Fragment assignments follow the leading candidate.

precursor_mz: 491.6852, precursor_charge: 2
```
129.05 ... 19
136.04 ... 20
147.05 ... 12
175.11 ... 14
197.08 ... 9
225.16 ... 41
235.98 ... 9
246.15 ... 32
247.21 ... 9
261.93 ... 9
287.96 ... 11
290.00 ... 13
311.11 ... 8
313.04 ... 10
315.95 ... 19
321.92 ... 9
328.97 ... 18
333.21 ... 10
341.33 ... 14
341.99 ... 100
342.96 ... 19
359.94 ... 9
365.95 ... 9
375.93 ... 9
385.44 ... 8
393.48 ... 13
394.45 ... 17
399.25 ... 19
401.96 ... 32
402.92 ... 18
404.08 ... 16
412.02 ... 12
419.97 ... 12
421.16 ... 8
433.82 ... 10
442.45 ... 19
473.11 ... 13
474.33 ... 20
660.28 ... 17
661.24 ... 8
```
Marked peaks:
y1+ +R: 175.11
y2+ +A: 246.15
b2+ +SH: 225.16
y6-H3PO4+: 660.28
a2+: 197.08
y6-H3PO4+ isotope: 661.24
Candidate: SHT(+79.97)SEDAR
Confidence in the match: medium
Other contenders: SHTS(+79.97)EDAR (very low); S(+79.97)HTSEDAR (very low)
Localization is not certain.
Protein match: Protein NDRG1 (Ndrg1, Q62433)
Organism: Mus musculus

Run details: The biological material was derived from Mus musculus. Data acquired on Orbitrap Fusion Lumos. Low-resolution MS/MS; allow 0.5 m/z on fragment masses.